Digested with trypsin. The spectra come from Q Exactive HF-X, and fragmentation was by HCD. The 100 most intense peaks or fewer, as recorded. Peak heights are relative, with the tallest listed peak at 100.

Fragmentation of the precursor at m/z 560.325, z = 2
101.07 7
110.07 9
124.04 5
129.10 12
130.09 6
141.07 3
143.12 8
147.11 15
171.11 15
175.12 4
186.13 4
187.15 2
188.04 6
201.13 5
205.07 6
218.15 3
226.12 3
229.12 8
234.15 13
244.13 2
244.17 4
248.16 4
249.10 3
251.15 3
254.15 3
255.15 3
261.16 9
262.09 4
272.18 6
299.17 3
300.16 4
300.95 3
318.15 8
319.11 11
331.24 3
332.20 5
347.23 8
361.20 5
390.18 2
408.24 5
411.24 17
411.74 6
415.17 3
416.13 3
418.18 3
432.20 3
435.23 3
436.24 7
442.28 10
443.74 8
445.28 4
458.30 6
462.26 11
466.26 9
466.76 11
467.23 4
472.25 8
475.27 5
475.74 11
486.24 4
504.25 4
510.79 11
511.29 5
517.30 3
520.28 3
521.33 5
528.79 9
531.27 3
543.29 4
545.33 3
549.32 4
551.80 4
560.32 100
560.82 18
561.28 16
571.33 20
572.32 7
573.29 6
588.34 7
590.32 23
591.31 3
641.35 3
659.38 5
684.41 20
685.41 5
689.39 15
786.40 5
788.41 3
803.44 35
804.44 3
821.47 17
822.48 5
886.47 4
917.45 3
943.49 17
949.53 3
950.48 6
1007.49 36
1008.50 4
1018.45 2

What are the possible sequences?
VAQHIEGLPR, probability 99%

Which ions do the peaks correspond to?
  175.12 y(1) +R
  272.18 y(2) +P
  442.28 y(4) +GL
  571.33 y(5) +E
  684.41 y(6) +I
  821.47 y(7) +H
  411.24 y(7)++
  949.53 y(8) +Q
  475.27 y(8)++
  510.79 y(9)++ +A
  171.11 b(2) +VA
  299.17 b(3) +Q
  436.24 b(4) +H
  549.32 b(5) +I
  255.15 y(2)-NH3
  466.26 y(8)-H2O++
  466.76 y(8)-NH3++
  143.12 a(2)
  408.24 a(4)
  300.16 internal IEG
  101.07 immonium Q
  110.07 immonium H
  411.74 y(7)++ 13C
  511.29 y(9)++ 13C
  685.41 y(6) 13C
  822.48 y(7) 13C